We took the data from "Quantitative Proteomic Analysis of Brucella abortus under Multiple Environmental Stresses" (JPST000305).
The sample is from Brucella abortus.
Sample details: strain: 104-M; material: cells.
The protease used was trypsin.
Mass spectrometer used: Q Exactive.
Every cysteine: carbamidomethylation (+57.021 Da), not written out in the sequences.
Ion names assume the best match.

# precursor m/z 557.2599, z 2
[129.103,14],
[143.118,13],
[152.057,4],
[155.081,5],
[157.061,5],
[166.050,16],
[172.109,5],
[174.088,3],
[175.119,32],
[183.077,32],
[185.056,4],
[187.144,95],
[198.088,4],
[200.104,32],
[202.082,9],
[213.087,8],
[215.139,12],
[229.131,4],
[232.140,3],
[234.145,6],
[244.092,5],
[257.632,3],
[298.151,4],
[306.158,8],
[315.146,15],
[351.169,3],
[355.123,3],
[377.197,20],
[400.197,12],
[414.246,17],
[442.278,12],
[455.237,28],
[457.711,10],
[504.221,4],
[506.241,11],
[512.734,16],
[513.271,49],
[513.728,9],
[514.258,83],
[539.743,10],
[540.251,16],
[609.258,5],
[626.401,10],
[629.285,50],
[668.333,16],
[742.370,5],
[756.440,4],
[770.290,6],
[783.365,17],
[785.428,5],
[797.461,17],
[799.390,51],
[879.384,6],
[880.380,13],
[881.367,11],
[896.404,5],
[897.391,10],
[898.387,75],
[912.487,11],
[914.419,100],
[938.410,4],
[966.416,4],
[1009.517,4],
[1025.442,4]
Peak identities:
- 175.119: y1 +R
- 306.158: y2 +M
- 377.197: y3 +A
- 514.258: y4 +H
- 629.285: y5 +D
- 315.146: y5^2+
- 742.370: y6 +I
- 799.390: y7 +G
- 400.197: y7^2+
- 914.419: y8 +D
- 457.711: y8^2+
- 200.104: b2 +AQ
- 896.404: y8-H2O
- 897.391: y8-NH3
- 1025.442: y9-NH3
- 512.734: y9-H2O^2+
- 183.077: b2-NH3
- 355.123: b4-NH3
- 172.109: a2
- 244.092: internal QD
Matches:
* AQDGIDHAMR (almost certain)
Mods: none
Elemental formula: C44H72N16O16S
Error: +1.8 ppm
Matched intensity: 46%
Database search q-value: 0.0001
Source protein: DNA repair protein RecN (recN, Q57C88)
Measured neutral mass: 1112.505 Da